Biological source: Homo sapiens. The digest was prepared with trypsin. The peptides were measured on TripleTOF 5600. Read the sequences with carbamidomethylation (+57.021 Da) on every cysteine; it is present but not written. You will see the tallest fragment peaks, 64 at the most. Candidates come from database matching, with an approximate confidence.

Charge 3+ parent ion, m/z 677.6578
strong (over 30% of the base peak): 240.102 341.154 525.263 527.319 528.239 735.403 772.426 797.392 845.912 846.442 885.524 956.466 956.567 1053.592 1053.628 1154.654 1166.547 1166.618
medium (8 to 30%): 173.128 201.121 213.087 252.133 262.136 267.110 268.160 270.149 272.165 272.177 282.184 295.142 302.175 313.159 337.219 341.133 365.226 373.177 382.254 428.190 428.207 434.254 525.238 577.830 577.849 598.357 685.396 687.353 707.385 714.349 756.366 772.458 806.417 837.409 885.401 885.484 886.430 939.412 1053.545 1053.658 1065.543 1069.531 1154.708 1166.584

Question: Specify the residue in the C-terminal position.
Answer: That is lysine (K).

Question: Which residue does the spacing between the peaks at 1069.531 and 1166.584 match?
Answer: A difference of 97.053 is observed; it matches proline (P), residue mass 97.053.

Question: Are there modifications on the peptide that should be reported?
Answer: Yes, list cyclisation to pyroglutamate on the N-terminus.

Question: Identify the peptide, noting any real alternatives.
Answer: [Gln->pyro-Glu]-QQTPPGLCPLAGNSVHEDK (99%)

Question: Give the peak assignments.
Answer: {"y15++": 797.392, "y16++": 845.912, "b2+": 240.102, "y4+": 528.239, "y8+": 885.401, "y10+": 1069.531, "y6+": 714.349, "y3-H2O+": 373.177, "y11+": 1166.584, "y9-NH3+": 939.412, "int. PLA": 282.184, "b7-H2O+": 687.353, "int. PPG": 252.133, "y2+": 262.136, "y16-NH3++": 837.409}

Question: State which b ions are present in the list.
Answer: b2.

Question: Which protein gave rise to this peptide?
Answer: Oligoribonuclease, mitochondrial (REXO2, Q9Y3B8), residues 130 to 148.

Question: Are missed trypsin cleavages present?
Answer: Zero missed sites.

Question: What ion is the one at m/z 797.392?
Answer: The signal at m/z 797.392 corresponds to y15++, namely the last 15 residues (PGLCPLAGNSVHEDK), charge 2+.